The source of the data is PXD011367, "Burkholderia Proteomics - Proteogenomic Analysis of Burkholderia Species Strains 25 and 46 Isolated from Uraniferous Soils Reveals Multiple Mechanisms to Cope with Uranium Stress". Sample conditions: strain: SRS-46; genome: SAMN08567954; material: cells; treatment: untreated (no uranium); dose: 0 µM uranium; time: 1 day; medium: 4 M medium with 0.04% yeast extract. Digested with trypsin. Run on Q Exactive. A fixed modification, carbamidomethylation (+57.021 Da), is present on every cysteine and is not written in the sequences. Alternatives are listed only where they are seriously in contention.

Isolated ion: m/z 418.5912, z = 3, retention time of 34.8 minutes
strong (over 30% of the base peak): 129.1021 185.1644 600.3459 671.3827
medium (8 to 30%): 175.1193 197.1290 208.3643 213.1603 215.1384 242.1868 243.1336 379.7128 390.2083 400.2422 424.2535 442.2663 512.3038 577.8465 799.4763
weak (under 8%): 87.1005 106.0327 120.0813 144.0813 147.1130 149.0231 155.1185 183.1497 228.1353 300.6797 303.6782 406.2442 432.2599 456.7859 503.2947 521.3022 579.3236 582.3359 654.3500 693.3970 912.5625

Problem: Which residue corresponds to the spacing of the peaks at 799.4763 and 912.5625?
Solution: Here the gap is 113.0862, a match for leucine or isoleucine (L/I) with its residue mass of 113.0841.

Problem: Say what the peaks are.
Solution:
175.1193 → y1
390.2083 → y3
503.2947 → y4
600.3459 → y5
300.6797 → y5²⁺
671.3827 → y6
799.4763 → y7
400.2422 → y7²⁺
912.5625 → y8
456.7859 → y8²⁺
521.3022 → y9²⁺
577.8465 → y10²⁺
213.1603 → b2
582.3359 → y5-H2O
654.3500 → y6-NH3
512.3038 → y9-H2O²⁺
185.1644 → a2
197.1290 → internal-LT-H2O
215.1384 → internal-LT
242.1868 → internal-LK
243.1336 → internal-LE
442.2663 → internal-ELKA

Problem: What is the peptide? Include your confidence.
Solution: VLELKAPLTNR
Confidence in the match: 0.99

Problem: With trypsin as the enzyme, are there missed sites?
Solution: Missed after K5; count 1.

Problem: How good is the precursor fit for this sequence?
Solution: Computed m/z 418.5907, giving +1.2 ppm error.

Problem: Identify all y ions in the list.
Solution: y1, y3, y4, y5, y6, y7, y8, y9 and y10.